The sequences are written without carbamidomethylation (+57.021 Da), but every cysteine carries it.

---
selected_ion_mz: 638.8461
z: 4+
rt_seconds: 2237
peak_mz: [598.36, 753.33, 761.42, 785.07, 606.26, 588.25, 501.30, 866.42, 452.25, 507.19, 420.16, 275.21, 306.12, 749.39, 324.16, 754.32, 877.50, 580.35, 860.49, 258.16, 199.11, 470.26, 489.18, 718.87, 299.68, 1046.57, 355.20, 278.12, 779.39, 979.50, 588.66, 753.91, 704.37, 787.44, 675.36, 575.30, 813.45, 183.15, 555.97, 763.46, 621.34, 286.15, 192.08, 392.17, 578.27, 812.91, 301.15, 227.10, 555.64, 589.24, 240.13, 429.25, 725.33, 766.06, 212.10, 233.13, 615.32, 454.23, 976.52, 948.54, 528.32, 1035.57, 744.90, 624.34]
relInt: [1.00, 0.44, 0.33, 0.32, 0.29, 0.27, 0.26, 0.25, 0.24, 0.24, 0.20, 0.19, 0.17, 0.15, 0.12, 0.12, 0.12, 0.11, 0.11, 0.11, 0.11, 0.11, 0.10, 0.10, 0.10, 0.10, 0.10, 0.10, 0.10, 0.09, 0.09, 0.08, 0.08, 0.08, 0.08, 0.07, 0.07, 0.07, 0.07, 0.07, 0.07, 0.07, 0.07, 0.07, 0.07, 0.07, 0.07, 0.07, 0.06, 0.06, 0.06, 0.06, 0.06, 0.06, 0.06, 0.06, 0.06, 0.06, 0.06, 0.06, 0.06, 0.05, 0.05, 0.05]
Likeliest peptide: (pyro)-QGHNSVFLIKGDKVWVYPPEKK 99%
Monoisotopic mass: 2551.3587 Da | Mass error: -1.3 ppm | Intensity explained: 70% | Taxon: Homo sapiens | Neutral mass: 2551.355 Da
Peak identities:
internal-PE-CO: 199.11
internal-PE: 227.10
internal-VW-CO: 258.16
y2: 275.21
a3: 278.12
internal-VW: 286.15
y5^2: 299.68
internal-NSV: 301.15
b3: 306.12
internal-PPE: 324.16
internal-PEK: 355.20
a4: 392.17
b4: 420.16
internal-KGDK: 429.25
internal-PPEK: 452.25
b5-H2O: 489.18
y4: 501.30
b5: 507.19
a6: 578.27
y5-H2O: 580.35
b6-H2O: 588.25
b6-NH3: 589.24
y5: 598.36
b6: 606.26
b13^2: 704.37
a7: 725.33
b14-H2O^2: 744.90
b7: 753.33
b14^2: 753.91
y6: 761.42
y13^2: 787.44
y7: 860.49
b8: 866.42
b9: 979.50
y8: 1046.57

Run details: Organism(s): Homo sapiens. Conditions of this sample: strain: primary adipose-derived stem cells; medium: StemPro E8 serum- and albumin-free medium; time: 24 h preconditioning; method: nanoUPLC C18 reversed phase, Q Exactive Plus, positive mode, label-free. Enzyme: trypsin. Fragmentation method: HCD.